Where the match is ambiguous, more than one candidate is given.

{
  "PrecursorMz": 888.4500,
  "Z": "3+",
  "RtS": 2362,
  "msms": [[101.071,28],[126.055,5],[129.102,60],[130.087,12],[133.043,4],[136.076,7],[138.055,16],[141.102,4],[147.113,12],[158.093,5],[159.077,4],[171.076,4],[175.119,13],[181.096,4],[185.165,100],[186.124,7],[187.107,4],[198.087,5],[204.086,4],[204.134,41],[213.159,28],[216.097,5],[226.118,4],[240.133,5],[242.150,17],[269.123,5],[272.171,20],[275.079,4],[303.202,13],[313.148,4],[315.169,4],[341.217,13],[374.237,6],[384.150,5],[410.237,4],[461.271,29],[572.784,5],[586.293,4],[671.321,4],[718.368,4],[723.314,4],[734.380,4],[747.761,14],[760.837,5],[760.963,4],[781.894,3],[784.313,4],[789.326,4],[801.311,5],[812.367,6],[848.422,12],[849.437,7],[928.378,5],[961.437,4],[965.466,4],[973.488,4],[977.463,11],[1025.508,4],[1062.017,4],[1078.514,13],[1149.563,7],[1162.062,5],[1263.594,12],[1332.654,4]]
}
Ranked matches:
#1 VIQSADSKTKENVNATENC[Carbamidomethyl]ISAVGK (prob. 99%)
Calculated monoisotopic mass: 2662.3232 Da
Matched intensity: 71%
From protein: Importin-5 (IPO5, O00410)
Species: Homo sapiens
Measured neutral mass: 2662.328 Da
Ions assigned: 101.071 is imm(Q), 129.102 is y1-18, 130.087 is y1-17, 133.043 is imm(C(cam)), 147.113 is y1, 159.077 is SA internal, 185.165 is a2, 186.124 is y2-18, 187.107 is y2-17, 198.087 is QS-18 internal, 204.134 is y2, 213.159 is b2, 216.097 is QS internal, 242.150 is IQ internal, 275.079 is NC[Carbamidomethyl] internal, 303.202 is y3, 341.217 is b3, 374.237 is y4, 410.237 is b4-18, 461.271 is y5, 734.380 is y7, 848.422 is y8, 965.466 is b18^2, 973.488 is y18-17^2, 977.463 is y9, 1025.508 is y19^2, 1078.514 is y10, 1149.563 is y11, 1162.062 is y22^2, 1263.594 is y12

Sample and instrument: Source species: Homo sapiens. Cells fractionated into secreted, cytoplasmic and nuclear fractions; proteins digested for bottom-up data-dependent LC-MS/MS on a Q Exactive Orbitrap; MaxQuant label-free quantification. Sample conditions: material: primary fibroblasts; treatment: untreated control; extract: cytoplasmic fraction; method: LC-MS/MS data-dependent, Q Exactive, label-free. Proteins were cut into peptides with trypsin. Fragmented by HCD.